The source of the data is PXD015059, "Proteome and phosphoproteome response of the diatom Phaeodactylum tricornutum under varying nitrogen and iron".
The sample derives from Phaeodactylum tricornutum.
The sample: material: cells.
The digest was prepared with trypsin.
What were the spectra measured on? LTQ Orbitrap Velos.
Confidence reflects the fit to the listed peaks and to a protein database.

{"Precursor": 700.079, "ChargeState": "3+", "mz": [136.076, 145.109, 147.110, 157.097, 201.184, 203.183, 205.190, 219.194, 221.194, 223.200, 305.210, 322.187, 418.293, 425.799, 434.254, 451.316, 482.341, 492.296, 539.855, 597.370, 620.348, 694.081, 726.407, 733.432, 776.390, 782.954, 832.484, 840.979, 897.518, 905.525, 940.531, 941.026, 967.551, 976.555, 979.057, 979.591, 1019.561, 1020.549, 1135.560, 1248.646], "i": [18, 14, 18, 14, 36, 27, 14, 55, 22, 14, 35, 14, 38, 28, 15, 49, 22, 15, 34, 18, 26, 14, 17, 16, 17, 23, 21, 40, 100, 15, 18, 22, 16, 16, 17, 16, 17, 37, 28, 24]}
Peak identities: 322.187: y2+, 905.525: y7+, 1020.549: y8+, 1135.560: y9+, 1248.646: y10+, 840.979: y11++, 418.293: b1+, 425.799: b2++, 482.341: b3++, 539.855: b4++, 597.370: b5++, 726.407: b7++, 782.954: b8++, 832.484: b9++, 694.081: prec-H2O+++, 305.210: tag ion
Interpretation: (itraq8)-IK(itraq8)IDDEELVLFR
ID confidence: 99%
PTMs: an iTRAQ 8-plex tag on the N-terminus and an iTRAQ 8-plex tag on K2 | Molecular formula: C82[13C]14H160N22[15N]2O27 | Matched intensity: 41% | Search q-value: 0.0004 | Taxon: Phaeodactylum tricornutum | Observed mass: 2097.215 Da | Order taken from the database: F11-R12